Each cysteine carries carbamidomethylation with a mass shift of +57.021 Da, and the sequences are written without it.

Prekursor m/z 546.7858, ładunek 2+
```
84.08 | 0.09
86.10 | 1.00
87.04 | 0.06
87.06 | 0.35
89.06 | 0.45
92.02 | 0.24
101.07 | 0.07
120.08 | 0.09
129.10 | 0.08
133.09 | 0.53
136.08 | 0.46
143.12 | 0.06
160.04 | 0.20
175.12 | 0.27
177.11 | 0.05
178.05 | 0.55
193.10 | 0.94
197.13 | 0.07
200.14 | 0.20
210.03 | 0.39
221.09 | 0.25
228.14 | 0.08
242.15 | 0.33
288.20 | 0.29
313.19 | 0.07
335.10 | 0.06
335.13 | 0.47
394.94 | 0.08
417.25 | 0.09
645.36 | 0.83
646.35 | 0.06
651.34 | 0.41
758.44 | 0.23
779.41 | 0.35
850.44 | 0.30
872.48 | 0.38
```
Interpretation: GYNLVEELR
Assignment confidence: 99%
Cleavages seen: 6 of 8; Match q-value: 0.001; Neutral mass: 1091.557 Da
Annotated peaks: 86.10: imm L/I; 87.06: imm N; 136.08: imm Y; 175.12: y1; 193.10: a2; 200.14: int. NL-28; 221.09: b2; 228.14: int. NL; 288.20: y2; 335.13: b3; 417.25: y3; 645.36: y5; 758.44: y6; 872.48: y7
Probable second peptide in the scan: AGLAQSLFER, 2+, precursor 546.30. Ions: 242.15: b3; 313.19: b4; 651.34: y5; 850.44: y7

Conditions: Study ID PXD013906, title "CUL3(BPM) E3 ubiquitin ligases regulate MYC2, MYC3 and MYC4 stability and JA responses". Sample origin: Arabidopsis thaliana. Sample details: material: seedlings; genotype: 35S:GFP-BPM6 overexpression; extract: co-immunoprecipitation. Digestion was done with trypsin. Note that the instrument was Q Exactive.